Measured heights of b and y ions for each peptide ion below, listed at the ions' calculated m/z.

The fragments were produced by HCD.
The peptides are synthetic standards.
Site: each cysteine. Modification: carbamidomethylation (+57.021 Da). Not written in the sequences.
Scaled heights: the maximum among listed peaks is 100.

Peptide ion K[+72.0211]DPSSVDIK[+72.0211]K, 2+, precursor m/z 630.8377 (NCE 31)
147.1128 -- 59 [y_1]
316.1503 -- 52 [b_2]
347.2289 -- 18 [y_2]
381.2238 -- 2 [y_6++]
460.3130 -- 13 [y_3]
473.2662 -- 38 [y_8++]
500.2351 -- 8 [b_4]
530.7797 -- 6 [y_9++]
557.7850 -- 2 [b_9++]
575.3399 -- 8 [y_4]
587.2672 -- 2 [b_5]
674.4083 -- 4 [y_5]
686.3356 -- 12 [b_6]
761.4404 -- 11 [y_6]
848.4724 -- 15 [y_7]
914.4465 -- 1 [b_8]
945.5251 -- 100 [y_8]
1060.5521 -- 7 [y_9]
1114.5626 -- 2 [b_9]

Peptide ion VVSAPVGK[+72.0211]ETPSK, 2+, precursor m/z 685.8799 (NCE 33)
147.1128 -- 7 [y_1]
199.1441 -- 45 [b_2]
234.1448 -- 2 [y_2]
286.1761 -- 18 [b_3]
331.1976 -- 19 [y_3]
357.2133 -- 3 [b_4]
432.2453 -- 11 [y_4]
454.2660 -- 7 [b_5]
459.2505 -- 1 [y_8++]
507.7769 -- 50 [y_9++]
543.2955 -- 6 [y_10++]
561.2878 -- 7 [y_5]
761.4039 -- 5 [y_6]
818.4254 -- 37 [y_7]
917.4938 -- 15 [y_8]
1014.5466 -- 100 [y_9]
1085.5837 -- 12 [y_10]
1172.6157 -- 62 [y_11]
1271.6842 -- 2 [y_12]

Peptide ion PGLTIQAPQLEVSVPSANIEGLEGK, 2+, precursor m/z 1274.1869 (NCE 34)
147.1128 -- 5 [y_1]
155.0815 -- 12 [b_2]
204.1343 -- 13 [y_2]
268.1656 -- 29 [b_3]
333.1768 -- 9 [y_3]
369.2133 -- 33 [b_4]
446.2609 -- 5 [y_4]
482.2973 -- 17 [b_5]
503.2824 -- 26 [y_5]
610.3559 -- 19 [b_6]
632.3250 -- 20 [y_6]
681.3930 -- 33 [b_7]
745.4091 -- 9 [y_7]
859.4520 -- 8 [y_8]
930.4891 -- 7 [y_9]
1114.5739 -- 100 [y_11]
1148.6310 -- 4 [b_11]
1213.6423 -- 10 [y_12]
1300.6743 -- 12 [y_13]
1399.7427 -- 10 [y_14]
1641.8694 -- 7 [y_16]
1866.9807 -- 17 [y_18]

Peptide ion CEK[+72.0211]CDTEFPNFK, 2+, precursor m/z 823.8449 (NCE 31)
147.1128 -- 19 [y_1]
294.1812 -- 20 [y_2]
391.1976 -- 6 [y_6++]
408.2242 -- 5 [y_3]
505.2769 -- 100 [y_4]
652.3453 -- 21 [y_5]
743.8296 -- 1 [y_11++]
781.3879 -- 26 [y_6]
882.4356 -- 10 [y_7]
997.4625 -- 20 [y_8]
1157.4932 -- 3 [y_9]

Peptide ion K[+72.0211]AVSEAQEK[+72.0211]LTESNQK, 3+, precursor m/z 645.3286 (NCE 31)
147.1128 -- 29 [y_1]
195.1108 -- 2 [y_3++]
272.1605 -- 39 [b_2]
275.1714 -- 11 [y_2]
329.6740 -- 4 [b_6++]
353.6719 -- 3 [y_6++]
371.2289 -- 37 [b_3]
389.2143 -- 15 [y_3]
393.7032 -- 2 [b_7++]
410.2140 -- 1 [y_7++]
458.2245 -- 18 [b_8++]
458.2609 -- 16 [b_4]
476.2463 -- 49 [y_4]
510.2720 -- 12 [y_8++]
558.2826 -- 9 [b_9++]
574.7933 -- 1 [y_9++]
587.3035 -- 48 [b_5]
605.2889 -- 45 [y_5]
614.8246 -- 6 [b_10++]
638.8226 -- 1 [y_10++]
658.3406 -- 23 [b_6]
665.3484 -- 2 [b_11++]
674.3412 -- 2 [y_11++]
706.3366 -- 100 [y_6]
782.3785 -- 3 [y_13++]
786.3992 -- 24 [b_7]
819.4207 -- 84 [y_7]
830.4072 -- 1 [b_14++]
915.4418 -- 33 [b_8]
1019.5367 -- 30 [y_8]
1115.5579 -- 6 [b_9]
1148.5793 -- 24 [y_9]
1276.6379 -- 1 [y_10]

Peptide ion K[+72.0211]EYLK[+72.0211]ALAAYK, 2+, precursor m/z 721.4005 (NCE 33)
147.1128 -- 69 [y_1]
310.1761 -- 33 [y_2]
330.1660 -- 82 [b_2]
381.2133 -- 30 [y_3]
452.2504 -- 47 [y_4]
493.2293 -- 69 [b_3]
565.3344 -- 35 [y_5]
606.3134 -- 9 [b_4]
636.3715 -- 56 [y_6]
836.4876 -- 63 [y_7]
877.4666 -- 7 [b_6]
949.5717 -- 48 [y_8]
1112.6350 -- 100 [y_9]
1241.6776 -- 27 [y_10]

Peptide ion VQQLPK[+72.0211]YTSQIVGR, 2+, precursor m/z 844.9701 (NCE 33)
175.1190 -- 9 [y_1]
228.1343 -- 30 [b_2]
232.1404 -- 5 [y_2]
331.2088 -- 4 [y_3]
356.1928 -- 28 [b_3]
444.2929 -- 2 [y_4]
469.2769 -- 5 [b_4]
610.8353 -- 15 [y_10++]
659.3835 -- 4 [y_6]
667.3774 -- 2 [y_11++]
760.4312 -- 8 [y_7]
923.4945 -- 14 [y_8]
1123.6106 -- 3 [y_9]
1220.6633 -- 100 [y_10]
1333.7474 -- 12 [y_11]
1461.8060 -- 10 [y_12]

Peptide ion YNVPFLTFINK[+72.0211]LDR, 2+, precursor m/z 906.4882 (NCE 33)
175.1190 -- 15 [y_1]
278.1135 -- 87 [b_2]
290.1459 -- 3 [y_2]
377.1819 -- 6 [b_3]
403.2299 -- 3 [y_3]
474.2347 -- 1 [b_4]
603.3461 -- 3 [y_4]
717.3890 -- 15 [y_5]
718.4008 -- 8 [y_11++]
734.3872 -- 1 [b_6]
767.9351 -- 1 [y_12++]
830.4730 -- 17 [y_6]
835.4349 -- 1 [b_7]
977.5414 -- 26 [y_7]
1078.5891 -- 53 [y_8]
1191.6732 -- 33 [y_9]
1338.7416 -- 19 [y_10]
1435.7944 -- 100 [y_11]
1534.8628 -- 3 [y_12]

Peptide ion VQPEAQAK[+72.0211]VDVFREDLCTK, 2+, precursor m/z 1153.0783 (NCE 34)
147.1128 -- 23 [y_1]
228.1343 -- 100 [b_2]
248.1605 -- 24 [y_2]
525.2667 -- 12 [b_5]
653.3253 -- 7 [b_6]
1784.8813 -- 19 [b_15]